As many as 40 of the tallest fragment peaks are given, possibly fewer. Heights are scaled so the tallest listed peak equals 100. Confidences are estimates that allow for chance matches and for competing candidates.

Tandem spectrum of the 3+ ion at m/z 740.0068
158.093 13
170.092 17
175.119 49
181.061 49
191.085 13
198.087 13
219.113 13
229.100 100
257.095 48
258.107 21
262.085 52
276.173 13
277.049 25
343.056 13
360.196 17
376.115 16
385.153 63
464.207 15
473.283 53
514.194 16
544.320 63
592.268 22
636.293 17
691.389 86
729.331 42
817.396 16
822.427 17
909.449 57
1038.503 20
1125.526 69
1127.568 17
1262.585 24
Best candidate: C(pyrocam)LQEAENKHSESMFALQGR (prob. 75%)
Measured neutral mass: 2216.999 Da
Fragment assignments:
* 158.09 = y1-17
* 175.12 = y1
* 219.11 = internal-FA
* 229.10 = a2
* 257.10 = b2
* 258.11 = internal-QE
* 360.20 = y3
* 385.15 = b3
* 473.28 = y4
* 514.19 = b4
* 544.32 = y5
* 691.39 = y6
* 817.40 = y14^2+
* 822.43 = y7
* 909.45 = y8
* 1038.50 = y9
* 1125.53 = y10
* 1262.59 = y11

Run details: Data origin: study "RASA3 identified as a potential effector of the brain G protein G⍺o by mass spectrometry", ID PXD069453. This one is from Mus musculus. Experimental condition: material: whole brain lysate immunoprecipitate; treatment: control IgG IP; extract: gel plug in-gel tryptic digest. Digest: trypsin. The mass spectrometer was Q Exactive Plus.